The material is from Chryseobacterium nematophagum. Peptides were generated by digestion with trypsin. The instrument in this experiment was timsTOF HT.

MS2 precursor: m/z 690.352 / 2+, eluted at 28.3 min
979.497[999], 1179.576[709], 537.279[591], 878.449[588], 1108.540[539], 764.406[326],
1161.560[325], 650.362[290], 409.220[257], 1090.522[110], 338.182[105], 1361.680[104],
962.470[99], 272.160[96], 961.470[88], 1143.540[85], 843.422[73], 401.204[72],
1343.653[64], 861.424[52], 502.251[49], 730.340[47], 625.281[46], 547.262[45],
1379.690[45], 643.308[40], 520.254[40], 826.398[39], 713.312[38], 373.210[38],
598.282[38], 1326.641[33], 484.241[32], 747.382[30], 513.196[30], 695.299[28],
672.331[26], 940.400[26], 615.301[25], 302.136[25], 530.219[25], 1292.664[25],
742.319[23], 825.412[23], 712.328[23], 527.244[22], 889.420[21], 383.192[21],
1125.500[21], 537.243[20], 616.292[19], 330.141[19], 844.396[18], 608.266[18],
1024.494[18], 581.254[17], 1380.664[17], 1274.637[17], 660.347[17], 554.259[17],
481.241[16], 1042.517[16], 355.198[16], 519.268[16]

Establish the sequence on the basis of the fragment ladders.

The precursor m/z of 690.352 at charge 2+ translates to a neutral mass of 1378.689 Da.

y series, C-terminal residue first, counted from water plus a proton (19.018):
y2 338.182: +319.164 = a gap, perhaps R + Y
y3 409.220: +71.038 = A
y4 537.279: +128.059 = Q
y5 650.362: +113.083 = L/I
y6 764.406: +114.044 = N
y7 878.449: +114.043 = N
y8 979.497: +101.048 = T
y9 1108.540: +129.043 = a gap consistent with E
y10 1179.576: +71.036 = A
y11 1292.664: +113.088 = L/I
Beyond the last y ion, up to the whole peptide (MH+): 87.03 = S

The b-ion series, read from the N-terminus, with a start of 1.007 (one proton):
b ion 272.160: +271.153 = an open gap
b ion 401.204: +129.044 = a gap consistent with E
b ion 502.251: +101.047 = T
b ion 616.292: +114.041 = N
b ion 730.340: +114.048 = N
b ion 843.422: +113.082 = L/I
b ion 1042.517: +199.095 = a gap, perhaps A + Q
Delta mass, final b ion to full peptide (MH+ minus water): 319.17 = a gap, perhaps R + Y

From these steps alone: SLA[gap 129.044]TNNLQA[gap 319.164]. L is written for L/I.

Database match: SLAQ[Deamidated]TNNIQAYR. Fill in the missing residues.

129.044 = Q[Deamidated] (calculated 129.043)
319.164 = YR (calculated 319.164)
The whole peptide comes to 1378.684 Da, against 1378.689 measured.

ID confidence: 0.99
Fragment matches:
y8: 979.50
y10: 1179.58
y4: 537.28
y7: 878.45
y9: 1108.54
y6: 764.41
y10-H2O: 1161.56
y5: 650.36
y3: 409.22
y9-H2O: 1090.52
y2: 338.18
y8-NH3: 962.47
b3: 272.16
b8: 843.42
b4: 401.20
y7-NH3: 861.42
b5: 502.25
b7: 730.34
p: 1379.69
y4-NH3: 520.25
b8-NH3: 826.40
b7-NH3: 713.31
a4: 373.21
b6-H2O: 598.28
b5-H2O: 484.24
y6-NH3: 747.38
int AQ[Deamidated]T: 302.14
y11: 1292.66
b8-H2O: 825.41
b7-H2O: 712.33
b4-H2O: 383.19
b6: 616.29
int TNN: 330.14
b10: 1042.52
y4-H2O: 519.27